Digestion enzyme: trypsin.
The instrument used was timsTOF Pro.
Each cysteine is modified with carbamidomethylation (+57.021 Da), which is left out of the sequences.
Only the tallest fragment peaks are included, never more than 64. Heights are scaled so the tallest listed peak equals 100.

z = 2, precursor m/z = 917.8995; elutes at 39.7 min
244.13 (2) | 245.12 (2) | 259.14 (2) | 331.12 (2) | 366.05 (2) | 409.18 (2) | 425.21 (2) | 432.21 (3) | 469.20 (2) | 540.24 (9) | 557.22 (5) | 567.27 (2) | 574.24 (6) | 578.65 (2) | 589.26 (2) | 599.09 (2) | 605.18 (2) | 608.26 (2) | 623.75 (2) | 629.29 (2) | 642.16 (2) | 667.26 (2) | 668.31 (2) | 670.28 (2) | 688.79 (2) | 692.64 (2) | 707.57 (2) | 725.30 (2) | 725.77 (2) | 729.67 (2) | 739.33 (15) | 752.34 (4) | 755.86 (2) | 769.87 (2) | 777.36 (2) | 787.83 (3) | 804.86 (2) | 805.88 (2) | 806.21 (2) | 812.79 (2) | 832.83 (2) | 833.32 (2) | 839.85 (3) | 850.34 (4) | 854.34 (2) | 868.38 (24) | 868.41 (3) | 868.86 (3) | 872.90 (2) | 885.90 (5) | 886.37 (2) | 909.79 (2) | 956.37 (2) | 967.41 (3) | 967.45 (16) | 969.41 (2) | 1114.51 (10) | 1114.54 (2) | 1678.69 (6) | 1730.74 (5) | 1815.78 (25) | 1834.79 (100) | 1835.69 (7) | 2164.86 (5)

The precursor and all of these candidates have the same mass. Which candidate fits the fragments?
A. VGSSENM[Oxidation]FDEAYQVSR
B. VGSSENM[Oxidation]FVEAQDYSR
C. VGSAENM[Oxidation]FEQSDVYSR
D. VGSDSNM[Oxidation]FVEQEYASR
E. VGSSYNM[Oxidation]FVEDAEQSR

VGSSENM[Oxidation]FVEAQDYSR, choice B. b and y ions matched to peaks: 7 for A, 12 for B, 5 for C, 5 for D and 5 for E.

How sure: near certain, 99%
Fragment matches: precursor (1834.79), y7 (868.38), y8 (967.45), y6 (739.33), y9 (1114.51), y4 (540.24), y14 (1678.69), b6 (574.24), precursor-CH4SO 2+ (885.90), b6-NH3 (557.22), b8-H2O (850.34), b9 (967.41), y14 2+ (839.85), y13-NH3 2+ (787.83), y3 (425.21), y5 (668.31), b3 (244.13), internal-SEN (331.12), y2-NH3 (245.12)